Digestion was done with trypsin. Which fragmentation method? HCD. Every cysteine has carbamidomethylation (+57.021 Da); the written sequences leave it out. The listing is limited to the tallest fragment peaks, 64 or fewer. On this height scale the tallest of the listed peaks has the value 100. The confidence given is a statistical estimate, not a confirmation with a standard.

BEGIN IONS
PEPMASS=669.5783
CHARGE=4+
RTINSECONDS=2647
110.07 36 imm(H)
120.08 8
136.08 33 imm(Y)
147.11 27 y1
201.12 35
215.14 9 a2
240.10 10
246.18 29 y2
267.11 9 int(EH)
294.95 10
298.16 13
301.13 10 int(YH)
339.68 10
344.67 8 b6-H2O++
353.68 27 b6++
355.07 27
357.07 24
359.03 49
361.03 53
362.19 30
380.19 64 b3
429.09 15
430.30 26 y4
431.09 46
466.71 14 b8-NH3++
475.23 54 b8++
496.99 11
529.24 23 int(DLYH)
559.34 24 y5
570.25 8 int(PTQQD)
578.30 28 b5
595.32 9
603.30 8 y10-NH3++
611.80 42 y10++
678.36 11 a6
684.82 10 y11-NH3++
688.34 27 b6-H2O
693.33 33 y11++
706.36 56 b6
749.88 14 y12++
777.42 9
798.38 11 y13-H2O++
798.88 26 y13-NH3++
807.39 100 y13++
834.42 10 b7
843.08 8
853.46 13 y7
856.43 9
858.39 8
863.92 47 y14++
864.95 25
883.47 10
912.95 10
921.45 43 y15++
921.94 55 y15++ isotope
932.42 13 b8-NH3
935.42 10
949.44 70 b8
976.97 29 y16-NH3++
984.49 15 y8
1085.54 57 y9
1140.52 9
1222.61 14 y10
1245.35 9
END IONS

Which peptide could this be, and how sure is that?
* LEHPTQQDIDLYHTMYMEALVK | firm, 99%

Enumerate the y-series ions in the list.
y1, y2, y4, y5, y7, y8, y9, y10, y11, y12, y13, y14 and y15.

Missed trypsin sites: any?
It has none.

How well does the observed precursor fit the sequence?
The expected m/z is 669.5766, making the error +2.6 ppm.